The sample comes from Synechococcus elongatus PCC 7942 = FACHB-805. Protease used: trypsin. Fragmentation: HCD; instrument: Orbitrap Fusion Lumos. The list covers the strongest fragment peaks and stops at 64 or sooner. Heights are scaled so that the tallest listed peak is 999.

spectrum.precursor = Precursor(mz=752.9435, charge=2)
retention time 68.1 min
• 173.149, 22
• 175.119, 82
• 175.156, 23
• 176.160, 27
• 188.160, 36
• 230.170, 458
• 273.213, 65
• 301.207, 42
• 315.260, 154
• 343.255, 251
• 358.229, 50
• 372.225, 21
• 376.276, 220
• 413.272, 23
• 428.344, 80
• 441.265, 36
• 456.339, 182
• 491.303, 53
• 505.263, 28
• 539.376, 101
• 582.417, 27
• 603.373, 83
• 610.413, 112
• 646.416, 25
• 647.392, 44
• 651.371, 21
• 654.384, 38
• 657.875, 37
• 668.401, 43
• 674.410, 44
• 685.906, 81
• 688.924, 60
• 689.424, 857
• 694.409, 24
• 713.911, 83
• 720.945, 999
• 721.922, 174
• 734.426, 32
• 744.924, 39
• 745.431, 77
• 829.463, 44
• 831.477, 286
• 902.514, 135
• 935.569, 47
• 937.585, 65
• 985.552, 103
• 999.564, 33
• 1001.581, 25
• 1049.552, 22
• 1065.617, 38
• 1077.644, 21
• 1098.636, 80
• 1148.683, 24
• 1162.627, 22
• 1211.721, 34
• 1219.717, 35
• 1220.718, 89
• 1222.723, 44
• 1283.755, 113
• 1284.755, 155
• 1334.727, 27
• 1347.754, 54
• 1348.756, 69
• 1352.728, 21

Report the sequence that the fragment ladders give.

The precursor ion (m/z 752.9435, charge 2+) has a neutral mass of 1503.872 Da.

The y-ion series, read from the C-terminus, with a start of 19.018 (water plus a proton):
y1 376.276: +357.258 = K(+229.16)
y2 491.303: +115.027 = D
y ion 647.392: +156.089 = a gap that fits R, or G + V (order open)
y ion 734.426: +87.034 = S
y ion 831.477: +97.051 = P
y ion 902.514: +71.037 = A
y ion 1049.552: +147.038 = M(+15.99)
y ion 1162.627: +113.075 = L/I
Step from the final y ion to the whole peptide (MH+): 342.25 = L/I with the terminal +229.16

In the b series, reading runs from the N-terminus and begins at a proton (1.007):
b1 343.255: +342.248 = L/I with the terminal +229.16
b2 456.339: +113.084 = L/I
b3 603.373: +147.034 = M(+15.99)
b4 674.410: +71.037 = A

These steps get as far as [TMT6plex]-LLM[Oxidation]APS[156.089 Da]DK[TMT6plex], leaving the gaps open. L stands for leucine or isoleucine, which have the same mass.

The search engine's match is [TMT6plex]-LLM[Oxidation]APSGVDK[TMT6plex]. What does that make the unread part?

- GV: calculated 156.090, observed 156.089
Calculated mass 1503.874 Da; observed 1503.872 Da.

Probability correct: 0.99
Fragment annotation: {"whole tag": 230.170, "a1": 315.260, "b1": 343.255, "y1": 376.276, "a2": 428.344, "b2": 456.339, "y2": 491.303, "b3-64": 539.376, "b3": 603.373, "b4-64": 610.413, "a4": 646.416, "y4": 647.392, "b4": 674.410, "precursor-64^2+": 720.945, "y5": 734.426, "y6": 831.477, "y7": 902.514, "y8-64": 985.552, "y8": 1049.552, "b9-64": 1065.617, "y9-64": 1098.636, "y9": 1162.627}